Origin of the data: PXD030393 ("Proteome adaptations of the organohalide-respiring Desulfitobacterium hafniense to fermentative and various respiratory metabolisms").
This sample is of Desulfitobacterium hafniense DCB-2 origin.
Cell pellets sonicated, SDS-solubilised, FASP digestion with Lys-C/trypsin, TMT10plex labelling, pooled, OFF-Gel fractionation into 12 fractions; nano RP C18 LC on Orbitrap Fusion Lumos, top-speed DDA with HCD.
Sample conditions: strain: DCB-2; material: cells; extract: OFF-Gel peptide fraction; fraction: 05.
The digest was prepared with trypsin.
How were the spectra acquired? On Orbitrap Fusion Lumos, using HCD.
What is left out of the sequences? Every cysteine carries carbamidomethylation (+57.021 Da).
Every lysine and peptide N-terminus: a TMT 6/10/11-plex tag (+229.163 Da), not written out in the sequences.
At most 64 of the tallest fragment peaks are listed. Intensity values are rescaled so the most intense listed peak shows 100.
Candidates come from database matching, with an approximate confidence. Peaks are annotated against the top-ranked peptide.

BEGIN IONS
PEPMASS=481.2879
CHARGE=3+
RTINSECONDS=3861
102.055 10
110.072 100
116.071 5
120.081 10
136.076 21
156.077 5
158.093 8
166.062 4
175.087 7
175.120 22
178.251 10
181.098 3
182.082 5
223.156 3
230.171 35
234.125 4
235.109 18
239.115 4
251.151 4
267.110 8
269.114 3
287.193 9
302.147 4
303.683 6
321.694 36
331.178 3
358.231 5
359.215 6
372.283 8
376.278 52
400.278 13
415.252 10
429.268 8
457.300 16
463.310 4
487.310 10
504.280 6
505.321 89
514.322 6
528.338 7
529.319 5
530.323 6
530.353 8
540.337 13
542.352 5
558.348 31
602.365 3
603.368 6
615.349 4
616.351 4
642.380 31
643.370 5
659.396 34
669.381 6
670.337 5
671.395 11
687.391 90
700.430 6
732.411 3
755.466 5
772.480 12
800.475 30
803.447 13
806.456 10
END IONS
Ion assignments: 102.055 (E immonium), 110.072 (H immonium), 223.156 (int(LH-CO)), 230.171 (intact tag), 239.115 (int(HE-CO)), 251.151 (int(LH)), 267.110 (int(HE)), 287.193 (b1), 321.694 (y3++), 372.283 (a2), 376.278 (y1), 400.278 (b2), 457.300 (b3), 487.310 (y2-H2O), 505.321 (y2), 530.353 (a4), 540.337 (b4-H2O), 558.348 (b4), 642.380 (y3), 659.396 (a5), 669.381 (b5-H2O), 687.391 (b5), 755.466 (y4), 772.480 (a6), 800.475 (b6)
First choice: GIGTELHEK
Est. probability: 99%
Bond coverage: 8 of 8
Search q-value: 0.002
From protein: ABC transporter related (Dhaf_1560, B8FP85)
Location: 167-175